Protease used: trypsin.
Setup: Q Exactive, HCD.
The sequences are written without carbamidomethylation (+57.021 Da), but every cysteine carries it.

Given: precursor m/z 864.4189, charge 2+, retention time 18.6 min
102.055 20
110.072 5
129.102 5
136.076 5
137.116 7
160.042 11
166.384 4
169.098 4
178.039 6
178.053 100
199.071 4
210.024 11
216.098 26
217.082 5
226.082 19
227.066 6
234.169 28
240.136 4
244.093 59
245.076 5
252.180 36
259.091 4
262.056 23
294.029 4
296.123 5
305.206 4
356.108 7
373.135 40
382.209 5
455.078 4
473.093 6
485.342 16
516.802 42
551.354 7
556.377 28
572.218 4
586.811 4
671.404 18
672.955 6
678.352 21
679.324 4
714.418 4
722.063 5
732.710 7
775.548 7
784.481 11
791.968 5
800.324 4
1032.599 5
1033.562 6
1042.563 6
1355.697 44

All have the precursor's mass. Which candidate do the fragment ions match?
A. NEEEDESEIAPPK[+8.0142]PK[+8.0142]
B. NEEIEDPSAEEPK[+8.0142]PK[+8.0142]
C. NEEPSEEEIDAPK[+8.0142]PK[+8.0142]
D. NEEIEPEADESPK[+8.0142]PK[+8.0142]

NEEPSEEEIDAPK[+8.0142]PK[+8.0142], listed as C. Matching the b and y ions to the spectrum gives 6 for A, 6 for B, 10 for C and 6 for D.

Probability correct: 99%
Peak annotations: 102.055 is imm(E), 137.116 is y1-H2O, 169.098 is int. AP, 199.071 is int. SE-H2O, 216.098 is a2, 217.082 is int. SE, 226.082 is b2-H2O, 227.066 is b2-NH3, 234.169 is y2-H2O, 244.093 is b2, 252.180 is y2, 259.091 is int. EE, 305.206 is int. APK[+8.0142], 356.108 is b3-NH3, 373.135 is b3, 485.342 is y4, 556.377 is y5, 572.218 is int. PSEEE, 671.404 is y6, 678.352 is y12++, 784.481 is y7, 1042.563 is y9, 1355.697 is y12